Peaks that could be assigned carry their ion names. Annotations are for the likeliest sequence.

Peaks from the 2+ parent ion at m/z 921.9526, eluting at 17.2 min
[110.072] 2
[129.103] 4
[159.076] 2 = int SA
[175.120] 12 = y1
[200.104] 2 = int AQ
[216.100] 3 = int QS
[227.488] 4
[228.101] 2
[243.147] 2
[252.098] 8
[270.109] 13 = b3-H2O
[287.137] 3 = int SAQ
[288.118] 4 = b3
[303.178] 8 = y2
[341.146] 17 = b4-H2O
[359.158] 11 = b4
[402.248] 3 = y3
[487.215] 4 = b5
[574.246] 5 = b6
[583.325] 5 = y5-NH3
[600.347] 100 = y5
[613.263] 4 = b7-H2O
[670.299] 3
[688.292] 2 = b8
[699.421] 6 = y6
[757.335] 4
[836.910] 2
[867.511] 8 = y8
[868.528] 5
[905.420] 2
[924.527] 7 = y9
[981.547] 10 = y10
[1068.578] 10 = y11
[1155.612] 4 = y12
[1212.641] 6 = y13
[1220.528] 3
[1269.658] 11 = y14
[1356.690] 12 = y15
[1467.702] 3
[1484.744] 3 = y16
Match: [Acetyl]-ASSAQSGGSSGGPAVPTVQR
Probability correct: 99%
Other possibilities: none found
Formula: C74H123N25O30 | Calculated monoisotopic mass: 1841.8868 Da | Precursor mass error: +2.1 ppm | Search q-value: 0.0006 | Protein match: Staphylococcal nuclease domain-containing protein 1 (SND1, Q7KZF4) | Protein positions: 2-21 | Precursor neutral mass: 1841.891 Da

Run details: Source organism: Homo sapiens. Digestion was done with trypsin. The fragmentation method was HCD, and the measurements were made on Q Exactive HF.